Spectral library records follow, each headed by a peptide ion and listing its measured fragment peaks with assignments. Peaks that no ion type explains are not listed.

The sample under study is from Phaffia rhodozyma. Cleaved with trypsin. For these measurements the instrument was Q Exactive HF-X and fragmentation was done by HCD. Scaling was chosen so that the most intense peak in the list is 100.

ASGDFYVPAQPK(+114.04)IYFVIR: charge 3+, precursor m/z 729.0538
    m=120.081 i=21 (Imm-F)
    m=131.081 i=23 (a2)
    m=136.076 i=14 (Imm-Y)
    m=141.066 i=7 (b2-H2O)
    m=141.102 i=7 (int(PA-CO))
    m=159.076 i=28 (b2)
    m=169.097 i=15 (int(PA))
    m=175.119 i=15 (y1)
    m=198.087 i=14 (b3-H2O)
    m=260.088 i=19 (int(SGD))
    m=283.144 i=12 (int(FY-CO))
    m=288.203 i=7 (y2)
    m=297.156 i=59 (int(PAQ))
    m=311.139 i=21 (int(FY))
    m=320.124 i=14 (int(GDF))
    m=331.125 i=20 (b4)
    m=340.198 i=7 (int(PK(+114.04)))
    m=387.271 i=7 (y3)
    m=426.165 i=7 (int(DFY))
    m=478.192 i=8 (b5)
    m=483.188 i=7 (int(GDFY))
    m=534.340 i=13 (y4)
    m=575.342 i=100 (y8++)
    m=630.863 i=25 (y9-NH3++)
    m=641.255 i=8 (b6)
    m=697.403 i=28 (y5)
    m=714.904 i=9 (y11-NH3++)
    m=723.416 i=68 (y11++)
    m=740.326 i=6 (b7)
    m=772.951 i=17 (y12++)
    m=810.487 i=25 (y6)
    m=1052.625 i=7 (y7)
    m=1149.678 i=92 (y8)
    m=1277.737 i=7 (y9)
    m=1445.826 i=38 (y11)
Match confidence: very strong, 99%

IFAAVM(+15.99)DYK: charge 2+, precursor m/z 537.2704
    m=120.081 i=72 (Imm-F)
    m=129.102 i=15 (y1-H2O)
    m=136.076 i=15 (Imm-Y)
    m=147.113 i=15 (y1)
    m=233.165 i=100 (a2)
    m=261.160 i=38 (b2)
    m=310.176 i=27 (y2)
    m=332.196 i=10 (b3)
    m=425.203 i=10 (y3)
    m=572.238 i=14 (y4)
    m=671.306 i=13 (y5)
    m=678.345 i=14 (y6-CH4SO)
    m=742.343 i=22 (y6)
    m=749.383 i=60 (y7-CH4SO)
    m=813.381 i=66 (y7)
    m=896.452 i=18 (y8-CH4SO)
    m=960.449 i=25 (y8)
Match confidence: very strong, 99%

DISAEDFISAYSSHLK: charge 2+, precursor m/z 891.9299
    m=120.081 i=8 (Imm-F)
    m=131.082 i=8 (int(SA-CO))
    m=159.076 i=20 (int(SA))
    m=201.123 i=100 (a2)
    m=229.118 i=48 (b2)
    m=245.077 i=11 (int(ED))
    m=260.197 i=7 (y2)
    m=288.119 i=15 (int(SAE))
    m=298.140 i=36 (b3-H2O)
    m=316.115 i=9 (int(AED))
    m=316.150 i=24 (b3)
    m=369.177 i=30 (b4-H2O)
    m=387.186 i=7 (b4)
    m=397.256 i=17 (y3)
    m=403.145 i=34 (int(SAED))
    m=484.288 i=14 (y4)
    m=516.230 i=8 (b5)
    m=571.319 i=24 (y5)
    m=631.258 i=10 (b6)
    m=734.383 i=26 (y6)
    m=778.318 i=10 (b7)
    m=805.420 i=24 (y7)
    m=1005.537 i=39 (y9)
    m=1152.605 i=24 (y10)
    m=1267.631 i=29 (y11)
    m=1268.635 i=30 (y11 13C)
    m=1396.675 i=19 (y12)
    m=1397.677 i=22 (y12 13C)
    m=1467.709 i=7 (y13)
    m=1468.712 i=10 (y13 13C)
    m=1554.745 i=11 (y14)
    m=1555.745 i=14 (y14 13C)
Match confidence: very strong, 99%

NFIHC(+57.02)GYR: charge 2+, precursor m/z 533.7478
    m=110.072 i=32 (Imm-H)
    m=120.081 i=28 (Imm-F)
    m=136.076 i=27 (Imm-Y)
    m=175.119 i=27 (y1)
    m=234.124 i=81 (a2)
    m=262.118 i=46 (b2)
    m=346.650 i=57 (y5++)
    m=375.202 i=12 (b3)
    m=395.204 i=14 (y3)
    m=403.192 i=19 (y6++)
    m=555.234 i=53 (y4)
    m=692.293 i=100 (y5)
    m=805.377 i=45 (y6)
Match confidence: very strong, 99%